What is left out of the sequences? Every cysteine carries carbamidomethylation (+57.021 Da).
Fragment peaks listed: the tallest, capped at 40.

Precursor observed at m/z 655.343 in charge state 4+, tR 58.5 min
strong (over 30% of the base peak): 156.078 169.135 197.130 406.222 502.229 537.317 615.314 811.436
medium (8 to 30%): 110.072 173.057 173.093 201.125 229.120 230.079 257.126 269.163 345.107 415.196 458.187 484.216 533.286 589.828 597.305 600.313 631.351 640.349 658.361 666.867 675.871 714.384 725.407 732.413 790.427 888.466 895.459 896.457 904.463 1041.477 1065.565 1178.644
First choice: EKETVHDLLLTALDGGDPVLSGTTH
Match probability: 99%
Modifications: none
Molecular formula: C113H184N30O41
Intensity explained: 85%
Bonds covered: 12 of 24
Protein's organism: Homo sapiens
Neutral mass: 2617.343 Da
Residues the ladder does not order: E1-L9, D14-D17, G22-T23
Interpreted peaks: 110.072 imm. H, 156.078 y1, 169.135 internal-PV-CO, 173.057 internal-DG, 173.093 internal-TA, 197.130 internal-PV, 201.125 internal-TV, 229.120 internal-DL, 230.079 internal-DGG, 257.126 y2, 345.107 internal-DGGD, 406.222 y8^2, 415.196 y4, 484.216 y5-H2O, 502.229 y5, 533.286 b9^2, 589.828 b10^2, 597.305 y6-H2O, 615.314 y6, 631.351 b11-H2O^2, 640.349 b11^2, 666.867 b12-H2O^2, 675.871 b12^2, 714.384 y7, 732.413 b13^2, 811.436 y8, 895.459 b17-H2O^2, 904.463 b17^2, 1065.565 b9, 1178.644 b10

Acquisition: Origin (species): Homo sapiens. Note that fragmentation was by HCD.